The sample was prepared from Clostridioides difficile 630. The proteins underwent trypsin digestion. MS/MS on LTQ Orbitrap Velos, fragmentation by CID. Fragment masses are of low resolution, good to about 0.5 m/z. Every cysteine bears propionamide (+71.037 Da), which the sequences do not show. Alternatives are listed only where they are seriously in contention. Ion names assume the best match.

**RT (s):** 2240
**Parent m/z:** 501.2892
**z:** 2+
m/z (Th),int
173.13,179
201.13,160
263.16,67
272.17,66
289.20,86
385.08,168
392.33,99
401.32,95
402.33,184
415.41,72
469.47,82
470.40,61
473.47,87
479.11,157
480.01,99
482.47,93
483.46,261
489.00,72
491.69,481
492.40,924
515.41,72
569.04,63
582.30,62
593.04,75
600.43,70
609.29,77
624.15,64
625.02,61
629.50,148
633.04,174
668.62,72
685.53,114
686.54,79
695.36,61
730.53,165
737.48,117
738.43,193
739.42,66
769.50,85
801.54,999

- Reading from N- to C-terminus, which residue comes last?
  R, arginine.

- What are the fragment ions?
    289.20 y2
  402.33 y3
  515.41 y4
  629.50 y5
  730.53 y6
  801.54 y7
  401.32 y7++
  201.13 b2
  600.43 b6
  392.33 y7-H2O++
  582.30 b6-H2O
  173.13 a2
  685.53 a7
  492.40 precursor-H2O++

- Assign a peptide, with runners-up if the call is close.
  TVATNILNR
Estimated probability: 99%

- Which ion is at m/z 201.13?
  Peak m/z 201.13 -> b2: the first 2 residues (TV), charge 1+.

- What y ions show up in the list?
  y2, y3, y4, y5, y6 and y7.

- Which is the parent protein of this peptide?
  N-acetylmuramoyl-L-alanine amidase,autolysin cwp16 (cwp16, Q18AN5), residues 589 to 597 (not unique: other genes encoding it, 1).